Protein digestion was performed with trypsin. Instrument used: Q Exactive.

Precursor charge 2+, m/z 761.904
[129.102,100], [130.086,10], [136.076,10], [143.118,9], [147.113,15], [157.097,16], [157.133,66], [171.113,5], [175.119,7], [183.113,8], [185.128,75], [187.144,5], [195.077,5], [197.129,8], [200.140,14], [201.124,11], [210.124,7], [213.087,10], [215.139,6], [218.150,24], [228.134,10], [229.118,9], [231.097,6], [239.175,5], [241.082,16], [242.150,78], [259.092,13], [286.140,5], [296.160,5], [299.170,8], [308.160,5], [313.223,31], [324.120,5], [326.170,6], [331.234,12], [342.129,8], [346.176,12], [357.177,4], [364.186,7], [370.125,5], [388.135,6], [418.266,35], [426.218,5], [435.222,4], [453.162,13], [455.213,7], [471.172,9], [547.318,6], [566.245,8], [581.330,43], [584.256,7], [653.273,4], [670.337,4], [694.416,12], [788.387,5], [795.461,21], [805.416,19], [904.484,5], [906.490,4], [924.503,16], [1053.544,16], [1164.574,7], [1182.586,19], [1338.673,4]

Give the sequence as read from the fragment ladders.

The precursor's neutral mass is 1521.793 Da, given m/z 761.904 and charge 2+.

Starting from water plus a proton (19.018), the y series reads from the C-terminus:
y1 147.113: +128.095 = K
y2 218.150: +71.037 = A
y3 331.234: +113.084 = L/I
y4 418.266: +87.032 = S
y5 581.330: +163.064 = Y
y6 694.416: +113.086 = L/I
y7 795.461: +101.045 = T
y8 924.503: +129.042 = E
y9 1053.544: +129.041 = E
y10 1182.586: +129.042 = E
y ion 1338.673: +156.087 = possibly R, or G + V
Remainder from the last y ion to MH+: 184.13 = possibly A + L/I

b ions read from the N-terminal end; the starting point is a proton (1.007):
b2 185.128: +184.121 = possibly A + L/I
b3 242.150: +57.022 = G

The complement of y 1182.586 lies 99.07 from b 242.150: V

What the steps support is <gap 184.121>GVEEETLYSLAK; they leave the rest open. L stands for leucine or isoleucine, which have the same mass.

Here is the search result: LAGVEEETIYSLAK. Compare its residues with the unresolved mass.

- LA: calculated 184.121, observed 184.121
Whole peptide: calculated 1521.793 Da, measured 1521.793.

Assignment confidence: very strong
Assigned peaks:
  147.113 y1
  218.150 y2
  331.234 y3
  418.266 y4
  581.330 y5
  694.416 y6
  795.461 y7
  924.503 y8
  1053.544 y9
  1182.586 y10
  1338.673 y12
  185.128 b2
  242.150 b3
  129.102 y1-H2O
  130.086 y1-NH3
  200.140 y2-H2O
  201.124 y2-NH3
  313.223 y3-H2O
  906.490 y8-H2O
  1164.574 y10-H2O
  157.133 a2
  157.097 int(GV)
  187.144 int(TI-CO)
  197.129 int(TI-H2O)
  213.087 int(ET-H2O)
  215.139 int(TI)
  228.134 int(AGV)
  229.118 int(VE)
  231.097 int(ET)
  241.082 int(EE-H2O)
  259.092 int(EE)
  286.140 int(GVE)
  346.176 int(IYS-H2O)
  357.177 int(AGVE)
  364.186 int(IYS)
  370.125 int(EEE-H2O)
  388.135 int(EEE)
  435.222 int(YSLA)
  136.076 immonium Y